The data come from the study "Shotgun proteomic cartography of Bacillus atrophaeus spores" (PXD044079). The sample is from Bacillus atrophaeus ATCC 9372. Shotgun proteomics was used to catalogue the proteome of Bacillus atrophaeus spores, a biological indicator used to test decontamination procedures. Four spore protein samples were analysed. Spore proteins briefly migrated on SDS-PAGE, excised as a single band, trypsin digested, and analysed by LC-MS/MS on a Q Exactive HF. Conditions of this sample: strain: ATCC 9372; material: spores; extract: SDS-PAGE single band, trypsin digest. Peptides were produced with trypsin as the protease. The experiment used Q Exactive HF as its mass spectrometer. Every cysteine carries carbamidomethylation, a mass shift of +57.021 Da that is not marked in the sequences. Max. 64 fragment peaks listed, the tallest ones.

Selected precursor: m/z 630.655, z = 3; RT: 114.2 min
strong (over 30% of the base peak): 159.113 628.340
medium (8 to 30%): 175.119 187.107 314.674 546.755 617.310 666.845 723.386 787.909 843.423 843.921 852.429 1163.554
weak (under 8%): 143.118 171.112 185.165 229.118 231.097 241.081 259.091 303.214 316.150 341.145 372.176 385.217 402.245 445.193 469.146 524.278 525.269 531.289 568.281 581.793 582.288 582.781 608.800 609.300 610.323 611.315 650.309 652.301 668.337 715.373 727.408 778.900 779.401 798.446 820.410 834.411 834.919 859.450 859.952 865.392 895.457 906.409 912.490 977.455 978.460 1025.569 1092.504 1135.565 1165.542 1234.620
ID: SVEELVADLNAVPENIR and a sodium ion in place of a proton (+21.982 Da), position not fixed by the fragments
Reliability: highly likely, 90%
Source protein: Superoxide dismutase (BATR1942_10825, A0ABM5LYY9); Position in protein: 53-69; Species: Bacillus atrophaeus; Observed mass: 1888.943 Da
Peak identities: 175.119: y(1), 402.245: y(3), 531.289: y(4), 628.340: y(5), 314.674: y(5)++, 727.408: y(6), 798.446: y(7), 912.490: y(8), 1025.569: y(9), 581.793: y(10)++, 617.310: y(11)++, 666.845: y(12)++, 723.386: y(13)++, 787.909: y(14)++, 852.429: y(15)++, 187.107: b(2), 316.150: b(3), 445.193: b(4), 865.392: b(8), 1163.554: b(11), 385.217: y(3)-NH3, 611.315: y(5)-NH3, 895.457: y(8)-NH3, 608.800: y(11)-NH3++, 778.900: y(14)-H2O++, 779.401: y(14)-NH3++, 843.423: y(15)-H2O++, 843.921: y(15)-NH3++, 159.113: a(2), 1135.565: a(11), 143.118: int(VA-CO), 171.112: int(VA), 229.118: int(VE), 231.097: int(EE-CO), 241.081: int(EE-H2O), 259.091: int(EE), 341.145: int(PEN), 372.176: int(EEL), 609.300: y(11)-NH3++ 13C